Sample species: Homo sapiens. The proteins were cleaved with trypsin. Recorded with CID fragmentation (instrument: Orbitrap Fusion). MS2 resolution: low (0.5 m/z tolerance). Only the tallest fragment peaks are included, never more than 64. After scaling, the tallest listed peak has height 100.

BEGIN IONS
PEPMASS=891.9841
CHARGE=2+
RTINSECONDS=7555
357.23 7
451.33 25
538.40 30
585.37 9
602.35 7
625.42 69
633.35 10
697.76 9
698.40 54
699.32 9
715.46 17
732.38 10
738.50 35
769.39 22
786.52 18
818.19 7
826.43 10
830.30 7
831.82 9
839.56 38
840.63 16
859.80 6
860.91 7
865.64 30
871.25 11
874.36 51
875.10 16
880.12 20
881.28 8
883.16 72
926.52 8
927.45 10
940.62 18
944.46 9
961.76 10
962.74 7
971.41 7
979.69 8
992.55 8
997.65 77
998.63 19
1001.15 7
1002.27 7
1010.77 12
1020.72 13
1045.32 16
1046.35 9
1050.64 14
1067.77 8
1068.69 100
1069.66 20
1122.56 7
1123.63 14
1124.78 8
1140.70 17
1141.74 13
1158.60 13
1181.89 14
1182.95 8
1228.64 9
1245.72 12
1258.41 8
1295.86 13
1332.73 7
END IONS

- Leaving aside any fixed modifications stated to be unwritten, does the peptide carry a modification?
  The answer is yes: a TMTpro tag on K14.

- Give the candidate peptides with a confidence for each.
  QDLMNIAGTTLSSK(+304.21) (very high)

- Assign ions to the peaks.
  1068.69 is y8+ | 997.65 is y7+ | 883.16 is prec-H2O++ | 625.42 is y3+ | 698.40 is b6-NH3+ | 839.56 is y5+ | 738.50 is y4+ | 538.40 is y2+ | 451.33 is y1+ | 769.39 is b7-NH3+ | 1069.66 is y8+ 13C | 998.63 is y7+ 13C | 940.62 is y6+ | 786.52 is b7+ | 1140.70 is b11-H2O+ | 715.46 is b6+ | 840.63 is y5+ 13C | 1181.89 is y9+ | 1050.64 is y8-H2O+ | 1141.74 is b11-H2O+ 13C | 1295.86 is y10+ | 1158.60 is b11+ | 1245.72 is b12+ | 927.45 is b9-NH3+ | 826.43 is b8-NH3+ | 585.37 is b5-NH3+ | 699.32 is b6-NH3+ 13C | 944.46 is b9+ | 1228.64 is b12-NH3+ | 926.52 is b9-H2O+ | 1182.95 is y9+ 13C | 602.35 is b5+ | 1332.73 is b13+ | 357.23 is b3+

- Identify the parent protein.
  T-complex protein 1 subunit beta (CCT2, P78371), residues 157 to 170.

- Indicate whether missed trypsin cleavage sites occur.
  None.

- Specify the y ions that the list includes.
  y1, y2, y3, y4, y5, y6, y7, y8, y9 and y10.